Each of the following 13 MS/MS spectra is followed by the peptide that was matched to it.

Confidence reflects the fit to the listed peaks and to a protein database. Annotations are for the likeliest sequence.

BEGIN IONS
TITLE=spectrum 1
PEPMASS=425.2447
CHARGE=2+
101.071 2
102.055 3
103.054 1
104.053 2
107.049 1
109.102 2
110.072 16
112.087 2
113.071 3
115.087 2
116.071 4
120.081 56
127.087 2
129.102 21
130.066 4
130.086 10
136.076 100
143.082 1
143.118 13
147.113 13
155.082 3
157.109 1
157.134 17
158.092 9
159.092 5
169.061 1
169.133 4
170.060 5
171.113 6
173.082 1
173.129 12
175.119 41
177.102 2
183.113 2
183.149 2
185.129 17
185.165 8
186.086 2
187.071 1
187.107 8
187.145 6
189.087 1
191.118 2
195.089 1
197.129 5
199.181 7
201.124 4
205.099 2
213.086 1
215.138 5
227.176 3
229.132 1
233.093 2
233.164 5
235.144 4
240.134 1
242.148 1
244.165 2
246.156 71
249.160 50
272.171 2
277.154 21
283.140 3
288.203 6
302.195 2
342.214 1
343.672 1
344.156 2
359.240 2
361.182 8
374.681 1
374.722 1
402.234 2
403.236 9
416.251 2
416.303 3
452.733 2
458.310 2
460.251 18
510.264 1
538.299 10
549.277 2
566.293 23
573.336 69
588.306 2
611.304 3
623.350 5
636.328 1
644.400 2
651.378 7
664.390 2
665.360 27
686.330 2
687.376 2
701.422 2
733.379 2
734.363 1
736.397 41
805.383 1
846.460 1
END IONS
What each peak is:
136.08 immonium Y
246.16 y2
573.34 y5
249.16 a2
175.12 y1
736.40 y6
277.15 b2
460.25 y4
158.09 y1-NH3
361.18 y3
112.09 immonium R-NH3
344.16 y3-NH3
157.11 y1-H2O
229.13 y2-NH3
187.07 int. DA
Matches:
* LYIVDAR [secure]
Calculated mass: 848.4756 Da
Explained intensity: 50%
Precursor neutral mass: 848.475 Da

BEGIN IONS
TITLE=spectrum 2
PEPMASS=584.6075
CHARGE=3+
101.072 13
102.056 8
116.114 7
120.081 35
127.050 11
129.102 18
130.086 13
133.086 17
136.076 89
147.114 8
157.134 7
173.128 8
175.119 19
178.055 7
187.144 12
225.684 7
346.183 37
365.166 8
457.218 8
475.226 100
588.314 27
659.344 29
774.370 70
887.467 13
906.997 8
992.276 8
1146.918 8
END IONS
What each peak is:
475.23 y4
136.08 immonium Y
774.37 y7
346.18 y3
659.34 y6
588.31 y5
175.12 y1
887.47 y8
457.22 y4-H2O
102.06 immonium E
Matches:
* GDYTADELIDAIEGNR [probable]
Calculated mass: 1750.8010 Da
Explained intensity: 67%
Precursor neutral mass: 1750.801 Da

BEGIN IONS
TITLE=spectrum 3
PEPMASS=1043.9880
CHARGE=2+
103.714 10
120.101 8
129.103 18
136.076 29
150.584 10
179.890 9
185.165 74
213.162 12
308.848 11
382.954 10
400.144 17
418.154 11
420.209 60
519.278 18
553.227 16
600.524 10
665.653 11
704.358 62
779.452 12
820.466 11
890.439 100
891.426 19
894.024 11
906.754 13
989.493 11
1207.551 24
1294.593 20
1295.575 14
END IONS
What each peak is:
890.44 y8
185.17 a2
704.36 y7
420.21 y4
136.08 immonium Y
129.10 y1-H2O
519.28 y5
213.16 b2
Matches:
* LVTGSGDYSSMVWNAVTGDK [probable]
Calculated mass: 2085.9677 Da
Explained intensity: 59%
Precursor neutral mass: 2085.961 Da

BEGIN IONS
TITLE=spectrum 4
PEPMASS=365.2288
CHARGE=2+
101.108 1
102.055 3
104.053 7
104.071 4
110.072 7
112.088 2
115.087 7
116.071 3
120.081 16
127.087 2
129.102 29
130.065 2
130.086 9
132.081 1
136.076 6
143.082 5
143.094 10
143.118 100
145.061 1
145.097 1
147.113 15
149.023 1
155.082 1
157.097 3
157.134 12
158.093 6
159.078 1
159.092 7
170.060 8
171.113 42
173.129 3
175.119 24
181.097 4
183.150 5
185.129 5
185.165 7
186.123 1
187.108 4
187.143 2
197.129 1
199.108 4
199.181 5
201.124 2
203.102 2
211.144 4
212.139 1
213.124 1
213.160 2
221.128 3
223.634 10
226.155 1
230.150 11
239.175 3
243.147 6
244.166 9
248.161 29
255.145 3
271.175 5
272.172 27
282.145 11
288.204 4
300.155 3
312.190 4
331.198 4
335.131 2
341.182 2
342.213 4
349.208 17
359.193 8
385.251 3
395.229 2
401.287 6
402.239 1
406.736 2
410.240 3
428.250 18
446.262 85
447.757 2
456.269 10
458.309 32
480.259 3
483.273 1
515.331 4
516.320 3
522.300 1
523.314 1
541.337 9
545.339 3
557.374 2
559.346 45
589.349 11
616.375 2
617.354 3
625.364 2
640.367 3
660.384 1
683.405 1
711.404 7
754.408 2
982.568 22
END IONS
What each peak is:
143.12 a2
446.26 y4
559.35 y5
171.11 b2
129.10 y1-H2O
248.16 y2
428.25 y4-H2O
349.21 y3
147.11 y1
230.15 y2-H2O
282.15 int. PTT-H2O
223.63 y4^2+
541.34 y5-H2O
130.09 y1-NH3
183.15 int. LP-CO
181.10 int. PT-H2O
199.11 int. PT
312.19 int. LPT
331.20 y3-H2O
211.14 int. LP
300.16 int. PTT
203.10 int. TT
101.11 immonium K
Matches:
* GLLPTTK [probable]
Calculated mass: 728.4432 Da
Explained intensity: 54%
Precursor neutral mass: 728.443 Da

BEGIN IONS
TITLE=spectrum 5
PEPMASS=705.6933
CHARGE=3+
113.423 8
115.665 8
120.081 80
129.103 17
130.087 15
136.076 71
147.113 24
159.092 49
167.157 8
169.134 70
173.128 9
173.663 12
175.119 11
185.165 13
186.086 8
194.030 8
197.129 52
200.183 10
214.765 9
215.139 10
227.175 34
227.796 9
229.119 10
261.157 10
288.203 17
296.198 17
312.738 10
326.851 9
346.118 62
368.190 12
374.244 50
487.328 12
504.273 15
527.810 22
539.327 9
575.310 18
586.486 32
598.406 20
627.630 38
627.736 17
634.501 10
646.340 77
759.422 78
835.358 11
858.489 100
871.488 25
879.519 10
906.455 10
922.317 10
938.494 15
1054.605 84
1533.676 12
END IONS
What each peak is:
858.49 y8
1054.61 y10
759.42 y7
646.34 y6
346.12 b3
147.11 y1
527.81 y10^2+
575.31 y5
296.20 int. PVV
129.10 y1-H2O
504.27 y4
130.09 y1-NH3
186.09 b2
Matches:
* ANC(+57.02)IDSTLDAPVVIAAELDK [probable]
Calculated mass: 2114.0565 Da
Explained intensity: 40%
Precursor neutral mass: 2114.058 Da

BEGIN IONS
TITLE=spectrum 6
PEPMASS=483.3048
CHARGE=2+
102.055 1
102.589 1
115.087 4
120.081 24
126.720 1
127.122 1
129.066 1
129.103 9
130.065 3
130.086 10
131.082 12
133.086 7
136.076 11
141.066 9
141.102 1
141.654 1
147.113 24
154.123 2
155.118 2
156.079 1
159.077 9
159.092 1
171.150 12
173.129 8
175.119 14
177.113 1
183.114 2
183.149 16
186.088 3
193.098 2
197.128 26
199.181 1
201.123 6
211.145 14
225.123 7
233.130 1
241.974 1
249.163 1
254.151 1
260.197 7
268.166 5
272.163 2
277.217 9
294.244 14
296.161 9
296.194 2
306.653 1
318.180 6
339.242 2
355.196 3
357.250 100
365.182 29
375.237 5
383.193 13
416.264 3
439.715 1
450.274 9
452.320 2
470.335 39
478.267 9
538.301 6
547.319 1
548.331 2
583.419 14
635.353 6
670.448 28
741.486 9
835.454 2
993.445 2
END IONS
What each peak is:
357.25 y3
470.34 y4
365.18 b4-H2O
670.45 y6
197.13 a2
147.11 y1
183.15 int. LP-CO
583.42 y5
211.15 int. LP
383.19 b4
131.08 int. AS-CO
130.09 y1-NH3
478.27 b5-H2O
296.16 b3
741.49 y7
159.08 int. AS
129.10 y1-H2O
141.07 int. AS-H2O
173.13 int. SL-CO
260.20 y2
225.12 b2
201.12 int. SL
268.17 a3
355.20 a4
272.16 int. LAS
339.24 y3-H2O
452.32 y4-H2O
183.11 int. SL-H2O
254.15 int. LAS-H2O
Matches:
* (-17.03)-QLASLLPLK [secure]
Calculated mass: 964.5957 Da
Explained intensity: 71%
Precursor neutral mass: 964.595 Da

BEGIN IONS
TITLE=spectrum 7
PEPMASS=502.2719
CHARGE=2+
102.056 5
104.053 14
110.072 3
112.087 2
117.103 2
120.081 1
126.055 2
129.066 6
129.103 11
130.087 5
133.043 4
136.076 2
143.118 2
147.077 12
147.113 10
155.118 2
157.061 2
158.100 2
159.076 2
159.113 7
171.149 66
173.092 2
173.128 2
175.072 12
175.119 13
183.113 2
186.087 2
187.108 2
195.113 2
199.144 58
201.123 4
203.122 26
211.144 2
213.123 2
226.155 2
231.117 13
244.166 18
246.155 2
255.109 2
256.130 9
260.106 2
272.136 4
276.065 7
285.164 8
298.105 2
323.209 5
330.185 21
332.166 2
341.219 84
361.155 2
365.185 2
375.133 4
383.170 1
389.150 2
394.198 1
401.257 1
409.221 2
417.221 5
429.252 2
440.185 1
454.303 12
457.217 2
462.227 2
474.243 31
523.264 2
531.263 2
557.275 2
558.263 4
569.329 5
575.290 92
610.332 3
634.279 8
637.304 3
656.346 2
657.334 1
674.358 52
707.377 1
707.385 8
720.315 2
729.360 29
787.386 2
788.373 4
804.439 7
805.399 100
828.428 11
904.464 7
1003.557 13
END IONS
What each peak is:
805.40 y8
575.29 y6
171.15 a2
199.14 b2
674.36 y7
474.24 y5
203.12 int. VM-CO
330.19 b3
104.05 immonium M
231.12 int. VM
175.12 y1
904.46 y9
129.07 int. GA
417.22 y4
788.37 y8-NH3
201.12 int. VT
558.26 y6-NH3
272.14 y2-NH3
112.09 immonium R-NH3
457.22 y5-NH3
332.17 int. MVT
656.35 y7-H2O
186.09 int. AN
557.28 y6-H2O
787.39 y8-H2O
173.13 int. VT-CO
183.11 int. VT-H2O
429.25 b4
159.08 int. TG
394.20 y8-H2O^2+
657.33 y7-NH3
401.26 a4
Matches:
* VVMVTGGANR [secure]
Calculated mass: 1002.5280 Da
Explained intensity: 60%
Precursor neutral mass: 1002.529 Da

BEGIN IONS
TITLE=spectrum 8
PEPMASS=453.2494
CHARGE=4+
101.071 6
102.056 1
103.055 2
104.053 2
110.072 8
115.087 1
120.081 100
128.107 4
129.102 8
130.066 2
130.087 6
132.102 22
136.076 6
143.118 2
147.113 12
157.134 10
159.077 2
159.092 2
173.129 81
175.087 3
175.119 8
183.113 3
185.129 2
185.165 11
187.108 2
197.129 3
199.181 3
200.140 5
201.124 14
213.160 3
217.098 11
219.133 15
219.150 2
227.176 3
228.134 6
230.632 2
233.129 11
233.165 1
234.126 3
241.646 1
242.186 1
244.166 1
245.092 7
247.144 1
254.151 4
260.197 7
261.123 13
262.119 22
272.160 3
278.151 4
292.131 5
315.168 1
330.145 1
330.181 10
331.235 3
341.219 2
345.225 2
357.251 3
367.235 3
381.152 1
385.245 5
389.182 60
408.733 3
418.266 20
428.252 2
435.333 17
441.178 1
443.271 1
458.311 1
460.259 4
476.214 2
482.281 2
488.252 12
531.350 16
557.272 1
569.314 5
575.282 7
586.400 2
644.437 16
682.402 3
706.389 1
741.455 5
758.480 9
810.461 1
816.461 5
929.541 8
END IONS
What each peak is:
120.08 immonium F
233.13 y4-NH3^2+
185.17 a2
175.12 y1
110.07 immonium H
101.07 immonium Q
569.31 y5
213.16 b2
682.40 y6
345.23 y3
482.28 y4
810.46 y7
381.15 int. GADH
241.65 y4^2+
Matches:
* VLFGADHLFQLSHAVR [probable]
Calculated mass: 1808.9686 Da
Explained intensity: 23%
Precursor neutral mass: 1808.968 Da

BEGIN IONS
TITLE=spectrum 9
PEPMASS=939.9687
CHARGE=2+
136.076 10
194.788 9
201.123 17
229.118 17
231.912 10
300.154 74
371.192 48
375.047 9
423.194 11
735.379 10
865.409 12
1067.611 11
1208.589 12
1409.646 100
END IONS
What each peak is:
1409.65 y12
300.15 b3
371.19 b4
229.12 b2
201.12 a2
735.38 y6
Matches:
* DIAAVPSDLFDGFDQLR [probable]
Calculated mass: 1877.9159 Da
Explained intensity: 76%
Precursor neutral mass: 1877.923 Da

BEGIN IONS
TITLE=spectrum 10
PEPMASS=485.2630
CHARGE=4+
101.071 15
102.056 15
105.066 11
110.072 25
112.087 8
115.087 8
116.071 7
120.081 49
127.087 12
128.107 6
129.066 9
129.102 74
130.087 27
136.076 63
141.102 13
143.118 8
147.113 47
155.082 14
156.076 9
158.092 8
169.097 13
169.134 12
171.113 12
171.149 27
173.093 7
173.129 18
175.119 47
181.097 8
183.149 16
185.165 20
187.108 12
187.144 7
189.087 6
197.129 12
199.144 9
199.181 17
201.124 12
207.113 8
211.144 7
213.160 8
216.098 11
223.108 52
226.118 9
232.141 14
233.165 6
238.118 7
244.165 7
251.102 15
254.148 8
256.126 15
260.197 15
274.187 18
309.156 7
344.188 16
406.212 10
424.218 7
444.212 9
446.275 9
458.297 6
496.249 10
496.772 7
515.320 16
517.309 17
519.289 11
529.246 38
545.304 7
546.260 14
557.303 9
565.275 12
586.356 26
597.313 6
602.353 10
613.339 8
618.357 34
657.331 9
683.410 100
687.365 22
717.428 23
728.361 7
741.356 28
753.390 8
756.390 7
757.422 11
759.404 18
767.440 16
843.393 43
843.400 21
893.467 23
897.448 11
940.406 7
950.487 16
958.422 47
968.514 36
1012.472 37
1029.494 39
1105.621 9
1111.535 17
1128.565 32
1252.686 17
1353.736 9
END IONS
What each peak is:
683.41 y7
129.10 y1-H2O
147.11 y1
958.42 b8
843.39 b7
130.09 y1-NH3
586.36 y6
515.32 y5
260.20 y2
102.06 immonium E
657.33 b5
226.12 int. PAG
112.09 immonium R-NH3
940.41 b8-H2O
424.22 int. PAGPT
458.30 y4
Matches:
* REENKADDVVVPAGPTIK [secure]
Calculated mass: 1937.0218 Da
Explained intensity: 26%
Precursor neutral mass: 1937.023 Da

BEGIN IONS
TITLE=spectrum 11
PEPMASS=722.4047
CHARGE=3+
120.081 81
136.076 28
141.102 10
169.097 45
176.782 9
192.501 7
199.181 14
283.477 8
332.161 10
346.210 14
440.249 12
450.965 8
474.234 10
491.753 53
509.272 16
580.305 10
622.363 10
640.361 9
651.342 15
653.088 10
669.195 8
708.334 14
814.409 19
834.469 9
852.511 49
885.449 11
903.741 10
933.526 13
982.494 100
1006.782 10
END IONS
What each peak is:
982.49 y9
120.08 immonium F
491.75 y9^2+
852.51 b9
169.10 int. PA
136.08 immonium Y
814.41 y7
509.27 y4
651.34 y6
346.21 y3
440.25 int. PTGIA
885.45 y8
332.16 int. PAY
141.10 int. PA-CO
580.31 y5
622.36 b7-H2O
474.23 int. PAYAA
640.36 b7
Matches:
* LPTGIASIVFAIPAYAAYAQK [probable]
Calculated mass: 2164.1932 Da
Explained intensity: 81%
Precursor neutral mass: 2164.192 Da

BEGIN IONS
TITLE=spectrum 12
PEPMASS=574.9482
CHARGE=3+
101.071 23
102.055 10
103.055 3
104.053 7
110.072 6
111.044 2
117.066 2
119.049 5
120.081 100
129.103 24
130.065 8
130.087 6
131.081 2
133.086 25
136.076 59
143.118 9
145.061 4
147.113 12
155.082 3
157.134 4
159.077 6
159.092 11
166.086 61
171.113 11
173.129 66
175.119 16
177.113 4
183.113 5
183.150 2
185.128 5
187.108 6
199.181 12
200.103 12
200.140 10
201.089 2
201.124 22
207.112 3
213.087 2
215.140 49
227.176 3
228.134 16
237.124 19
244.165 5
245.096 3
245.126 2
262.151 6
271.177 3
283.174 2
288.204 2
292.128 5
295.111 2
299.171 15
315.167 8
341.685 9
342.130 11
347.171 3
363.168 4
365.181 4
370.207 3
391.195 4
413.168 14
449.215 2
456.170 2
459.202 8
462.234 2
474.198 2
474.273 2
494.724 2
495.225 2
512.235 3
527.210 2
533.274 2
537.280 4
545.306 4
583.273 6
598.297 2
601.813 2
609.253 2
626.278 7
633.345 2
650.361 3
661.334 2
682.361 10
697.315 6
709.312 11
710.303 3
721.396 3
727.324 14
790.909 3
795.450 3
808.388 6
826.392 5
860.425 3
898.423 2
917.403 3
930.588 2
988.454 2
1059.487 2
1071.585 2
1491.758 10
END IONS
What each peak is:
120.08 immonium F
136.08 immonium Y
175.12 y1
682.36 y6
102.06 immonium E
341.69 y6^2+
104.05 immonium M
110.07 immonium H
145.06 b2
545.31 y5
795.45 y7
474.27 y4
601.81 y10^2+
1071.59 y9
117.07 a2
Matches:
* SGNDFMYLLHAVAER [secure]
Calculated mass: 1721.8195 Da
Explained intensity: 26%
Precursor neutral mass: 1721.823 Da

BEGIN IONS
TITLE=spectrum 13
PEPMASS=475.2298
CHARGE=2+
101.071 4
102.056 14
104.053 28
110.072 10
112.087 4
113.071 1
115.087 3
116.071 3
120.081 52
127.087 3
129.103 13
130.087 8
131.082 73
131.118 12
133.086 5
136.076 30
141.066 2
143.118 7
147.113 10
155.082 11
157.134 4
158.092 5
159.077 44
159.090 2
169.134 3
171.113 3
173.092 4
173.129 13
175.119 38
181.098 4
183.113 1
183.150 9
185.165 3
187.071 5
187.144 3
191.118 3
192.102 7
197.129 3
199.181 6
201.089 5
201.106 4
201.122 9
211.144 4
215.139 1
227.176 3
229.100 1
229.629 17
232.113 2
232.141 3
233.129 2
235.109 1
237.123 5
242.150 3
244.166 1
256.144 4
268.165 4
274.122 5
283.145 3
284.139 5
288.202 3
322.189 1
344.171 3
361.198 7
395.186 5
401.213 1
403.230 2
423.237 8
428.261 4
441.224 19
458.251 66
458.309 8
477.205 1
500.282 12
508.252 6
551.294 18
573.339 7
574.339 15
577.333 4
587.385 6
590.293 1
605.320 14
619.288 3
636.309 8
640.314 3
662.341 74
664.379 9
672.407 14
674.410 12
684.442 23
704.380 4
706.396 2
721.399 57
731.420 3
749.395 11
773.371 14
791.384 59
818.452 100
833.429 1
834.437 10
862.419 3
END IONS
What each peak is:
662.34 y5
131.08 a2
458.25 y3
791.38 y6
120.08 immonium F
159.08 b2
175.12 y1
441.22 y3-NH3
102.06 immonium E
605.32 y4
773.37 y6-H2O
361.20 y2
187.07 int. EG
158.09 y1-NH3
284.14 int. PW
201.09 int. AE
173.09 int. AE-CO
112.09 immonium R-NH3
256.14 int. PW-CO
862.42 y7
344.17 y2-NH3
159.09 immonium W
141.07 b2-H2O
Matches:
* SAEGFPWR [secure]
Calculated mass: 948.4454 Da
Explained intensity: 45%
Precursor neutral mass: 948.445 Da

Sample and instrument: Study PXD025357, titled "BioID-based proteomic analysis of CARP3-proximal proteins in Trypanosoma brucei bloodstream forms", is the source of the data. The material is from Trypanosoma brucei. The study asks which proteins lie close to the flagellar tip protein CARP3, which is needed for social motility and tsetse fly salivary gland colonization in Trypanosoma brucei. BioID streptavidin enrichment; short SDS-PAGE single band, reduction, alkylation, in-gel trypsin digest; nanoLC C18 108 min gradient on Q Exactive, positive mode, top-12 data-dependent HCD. Digestion: trypsin. Instrument | Q Exactive. Fragment peaks have been charge-reduced to 1+ wherever their charge could be determined.